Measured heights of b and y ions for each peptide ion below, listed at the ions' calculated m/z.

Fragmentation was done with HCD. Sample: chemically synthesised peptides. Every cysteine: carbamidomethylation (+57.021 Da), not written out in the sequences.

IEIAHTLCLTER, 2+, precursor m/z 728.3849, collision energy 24
{175.119, 17} = y1
{243.134, 84} = b2
{356.218, 27} = b3
{427.255, 14} = b4
{515.261, 45} = y8++
{550.779, 61} = y9++
{564.314, 38} = b5
{607.322, 100} = y10++
{665.362, 28} = b6
{671.843, 43} = y11++
{678.324, 21} = y5
{791.408, 41} = y6
{892.456, 58} = y7
{1029.515, 68} = y8
{1100.552, 36} = y9
{1213.636, 12} = y10

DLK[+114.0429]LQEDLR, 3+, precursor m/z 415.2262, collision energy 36
{175.119, 60} = y1
{229.118, 18} = b2
{236.132, 7} = b3++
{288.203, 100} = y2
{403.230, 50} = y3
{471.256, 41} = b3
{532.273, 70} = y4
{584.340, 57} = b4
{660.331, 44} = y5
{773.415, 31} = y6

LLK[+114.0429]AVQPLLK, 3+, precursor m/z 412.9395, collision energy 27
{147.113, 13} = y1
{227.175, 12} = b2
{235.160, 3} = b3++
{235.670, 11} = y4++
{260.197, 24} = y2
{270.679, 3} = b4++
{320.213, 5} = b5++
{373.281, 9} = y3
{469.313, 9} = b3
{470.334, 100} = y4
{505.821, 10} = y8++
{540.350, 13} = b4
{562.364, 4} = y9++
{598.392, 7} = y5
{639.419, 23} = b5
{697.461, 6} = y6
{768.498, 8} = y7

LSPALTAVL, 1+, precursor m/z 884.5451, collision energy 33
{201.123, 16} = b2
{369.213, 100} = b4
{482.297, 45} = b5
{583.345, 24} = b6
{654.382, 63} = b7
{684.429, 33} = y7
{753.451, 40} = b8

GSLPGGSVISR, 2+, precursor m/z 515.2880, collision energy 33
{145.061, 1} = b2
{175.119, 3} = y1
{262.151, 2} = y2
{375.235, 4} = y3
{386.719, 100} = y8++
{443.261, 3} = y9++
{474.303, 4} = y4
{561.336, 3} = y5
{618.357, 14} = y6
{675.378, 47} = y7
{772.431, 80} = y8

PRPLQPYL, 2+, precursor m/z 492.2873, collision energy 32
{132.102, 6} = y1
{254.161, 13} = b2
{295.165, 10} = y2
{296.682, 34} = b5++
{345.208, 17} = b6++
{351.214, 1} = b3
{392.218, 15} = y3
{426.740, 2} = b7++
{464.298, 10} = b4
{592.357, 100} = b5
{852.473, 7} = b7

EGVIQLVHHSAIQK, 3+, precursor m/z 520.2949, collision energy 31
{147.113, 24} = y1
{187.071, 25} = b2
{275.171, 12} = y2
{286.140, 14} = b3
{342.195, 10} = y6++
{388.255, 6} = y3
{410.725, 57} = y7++
{459.293, 8} = y4
{460.259, 32} = y8++
{516.801, 81} = y9++
{546.325, 19} = y5
{580.830, 90} = y10++
{586.315, 4} = b11++
{637.372, 100} = y11++
{642.857, 1} = b12++
{683.383, 39} = y6
{686.907, 12} = y12++
{706.886, 3} = b13++
{715.417, 12} = y13++
{820.442, 29} = y7
{919.511, 14} = y8
{1032.595, 10} = y9

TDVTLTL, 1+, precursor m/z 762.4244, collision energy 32
{217.082, 85} = b2
{233.150, 54} = y2
{316.150, 85} = b3
{346.234, 7} = y3
{417.198, 100} = b4
{530.282, 26} = b5
{631.330, 19} = b6

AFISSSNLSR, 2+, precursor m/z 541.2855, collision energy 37
{175.119, 8} = y1
{219.113, 32} = b2
{262.151, 4} = y2
{332.197, 2} = b3
{375.235, 2} = y3
{489.278, 3} = y4
{576.310, 10} = y5
{663.342, 27} = y6
{750.374, 100} = y7
{863.458, 44} = y8